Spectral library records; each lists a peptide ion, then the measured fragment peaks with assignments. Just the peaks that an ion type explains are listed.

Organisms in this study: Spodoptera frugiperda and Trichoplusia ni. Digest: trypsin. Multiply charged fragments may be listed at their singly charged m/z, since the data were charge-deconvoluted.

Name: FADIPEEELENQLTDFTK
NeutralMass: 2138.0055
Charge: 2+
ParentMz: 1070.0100
data:
  334.140: 100  # b3
  120.081: 32  # imm F
  1692.797: 23  # y14
  219.113: 22  # b2
  227.103: 13  # int. PE
  191.118: 12  # a2
  356.146: 12  # int. PEE
  485.186: 11  # int. PEEE
  966.488: 9  # y8
  611.304: 9  # y5
  199.108: 8  # int. PE-CO
  1095.531: 7  # y9
  395.229: 6  # y3
  1208.615: 6  # y10
  724.389: 6  # y6
  510.257: 6  # y4
  248.160: 6  # y2
  1674.777: 6  # y14-H2O
  727.312: 5  # int. PEEELE
  1466.699: 5  # y12
  598.268: 5  # int. PEEEL
  147.113: 4  # y1
  1595.741: 3  # y13
Confidence: high